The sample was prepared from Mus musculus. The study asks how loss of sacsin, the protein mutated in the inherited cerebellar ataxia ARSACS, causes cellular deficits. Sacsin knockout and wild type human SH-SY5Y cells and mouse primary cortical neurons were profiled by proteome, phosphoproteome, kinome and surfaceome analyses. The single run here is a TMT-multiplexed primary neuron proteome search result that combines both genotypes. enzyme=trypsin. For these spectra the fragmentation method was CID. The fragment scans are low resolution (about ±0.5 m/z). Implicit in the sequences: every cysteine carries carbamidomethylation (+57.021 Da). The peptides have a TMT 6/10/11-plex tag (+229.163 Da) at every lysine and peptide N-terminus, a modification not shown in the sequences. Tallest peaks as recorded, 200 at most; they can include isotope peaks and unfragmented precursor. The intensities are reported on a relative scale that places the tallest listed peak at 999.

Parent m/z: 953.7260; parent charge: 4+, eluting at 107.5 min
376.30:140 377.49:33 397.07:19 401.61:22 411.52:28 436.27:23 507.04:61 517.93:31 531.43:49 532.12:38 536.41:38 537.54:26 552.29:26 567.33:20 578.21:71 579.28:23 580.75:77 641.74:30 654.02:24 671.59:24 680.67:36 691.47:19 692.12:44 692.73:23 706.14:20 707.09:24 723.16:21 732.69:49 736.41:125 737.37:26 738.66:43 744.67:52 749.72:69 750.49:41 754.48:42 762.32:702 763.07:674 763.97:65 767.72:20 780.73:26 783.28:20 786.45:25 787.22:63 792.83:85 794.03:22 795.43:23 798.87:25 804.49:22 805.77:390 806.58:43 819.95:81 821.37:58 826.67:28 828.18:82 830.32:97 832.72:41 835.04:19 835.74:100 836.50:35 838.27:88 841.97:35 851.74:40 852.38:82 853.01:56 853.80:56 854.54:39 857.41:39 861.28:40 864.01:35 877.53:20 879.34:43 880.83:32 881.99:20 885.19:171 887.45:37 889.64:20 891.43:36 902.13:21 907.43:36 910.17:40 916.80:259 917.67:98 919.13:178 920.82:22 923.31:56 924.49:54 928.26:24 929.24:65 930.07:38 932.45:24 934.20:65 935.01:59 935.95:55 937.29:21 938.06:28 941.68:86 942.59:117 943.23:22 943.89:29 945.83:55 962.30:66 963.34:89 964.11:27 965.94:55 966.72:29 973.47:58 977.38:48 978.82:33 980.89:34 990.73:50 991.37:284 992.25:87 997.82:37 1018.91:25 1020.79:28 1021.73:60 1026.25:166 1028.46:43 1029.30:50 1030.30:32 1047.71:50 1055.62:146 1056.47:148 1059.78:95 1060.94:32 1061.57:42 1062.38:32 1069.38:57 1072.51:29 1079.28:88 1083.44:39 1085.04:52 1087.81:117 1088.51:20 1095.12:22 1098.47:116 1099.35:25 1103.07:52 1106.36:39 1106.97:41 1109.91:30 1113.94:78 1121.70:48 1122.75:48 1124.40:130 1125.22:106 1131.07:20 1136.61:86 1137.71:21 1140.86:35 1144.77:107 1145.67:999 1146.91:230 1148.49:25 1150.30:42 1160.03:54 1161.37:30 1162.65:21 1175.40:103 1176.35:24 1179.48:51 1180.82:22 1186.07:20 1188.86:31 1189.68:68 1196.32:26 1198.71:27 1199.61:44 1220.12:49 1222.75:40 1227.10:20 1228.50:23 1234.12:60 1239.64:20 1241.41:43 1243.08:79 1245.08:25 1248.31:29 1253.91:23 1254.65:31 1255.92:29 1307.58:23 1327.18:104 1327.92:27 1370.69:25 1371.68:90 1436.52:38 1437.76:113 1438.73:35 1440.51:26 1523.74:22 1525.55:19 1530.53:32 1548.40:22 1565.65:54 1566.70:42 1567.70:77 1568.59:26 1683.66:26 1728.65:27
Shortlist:
  YITEPEVVFEEHEVNEDIRPMTAFESDK (prob. 0.99)
Chemical formula: C164[13C]8H261N37[15N]2O56S | Error: +1.2 ppm | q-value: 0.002 | Protein match: G-rich sequence factor 1 (Grsf1, Q8C5Q4) | Residues: 348-375 | Species: Mus musculus | Measured neutral mass: 3810.875 Da | Order not shown by the fragments: Y1-E4, P5-V7, V8-F9, N15-E16, I18-R19, P20-T22, F24-D27
Peaks accounted for: 376.30 y1, 377.49 y1 13C, 736.41 b4, 737.37 b4 13C, 762.32 y11(2+), 792.83 y18(3+), 819.95 y12(2+), 835.74 y19(3+), 852.38 b12(2+), 854.54 y5, 916.80 b13(2+), 941.68 y14(2+), 963.34 b22(3+), 991.37 y15(2+), 1026.25 y24(3+) or y7, 1055.62 y16(2+), 1061.57 b7, 1062.38 b7 13C, 1087.81 b16(2+), 1124.40 y17(2+), 1254.65 y9, 1523.74 y11